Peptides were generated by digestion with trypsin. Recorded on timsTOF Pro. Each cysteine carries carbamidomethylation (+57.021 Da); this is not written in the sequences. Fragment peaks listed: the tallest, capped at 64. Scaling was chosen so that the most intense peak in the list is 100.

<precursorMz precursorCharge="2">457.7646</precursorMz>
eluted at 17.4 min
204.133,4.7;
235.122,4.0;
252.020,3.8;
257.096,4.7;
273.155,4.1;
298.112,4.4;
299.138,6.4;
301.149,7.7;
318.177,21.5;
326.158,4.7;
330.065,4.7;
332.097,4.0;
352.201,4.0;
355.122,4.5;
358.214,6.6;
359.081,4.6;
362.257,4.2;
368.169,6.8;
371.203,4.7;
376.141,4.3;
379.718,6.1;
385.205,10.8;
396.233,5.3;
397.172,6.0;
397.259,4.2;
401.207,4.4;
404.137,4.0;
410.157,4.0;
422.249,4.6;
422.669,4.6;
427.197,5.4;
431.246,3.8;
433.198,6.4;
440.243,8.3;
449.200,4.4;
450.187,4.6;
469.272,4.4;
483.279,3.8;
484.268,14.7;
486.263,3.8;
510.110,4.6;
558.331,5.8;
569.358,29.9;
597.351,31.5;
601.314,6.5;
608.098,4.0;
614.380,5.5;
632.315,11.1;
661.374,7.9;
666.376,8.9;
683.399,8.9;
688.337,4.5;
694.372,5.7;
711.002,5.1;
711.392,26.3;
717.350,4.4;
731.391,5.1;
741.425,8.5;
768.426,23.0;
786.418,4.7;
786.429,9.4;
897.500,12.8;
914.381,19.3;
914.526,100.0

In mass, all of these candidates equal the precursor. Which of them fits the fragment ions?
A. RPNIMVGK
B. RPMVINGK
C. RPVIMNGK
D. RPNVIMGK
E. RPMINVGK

Pick B, RPMVINGK. Matched ions (b and y): 5 for A, 9 for B, 7 for C, 5 for D and 6 for E.

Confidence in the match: 0.99
What each peak is:
204.133 → y(2)
318.177 → y(3)
661.374 → y(6)
379.718 → y(7)(2+)
385.205 → b(3)
484.268 → b(4)
597.351 → b(5)
711.392 → b(6)
768.426 → b(7)
301.149 → y(3)-NH3
371.203 → y(7)-NH3(2+)
368.169 → b(3)-NH3
694.372 → b(6)-NH3
569.358 → a(5)
683.399 → a(6)
914.526 → precursor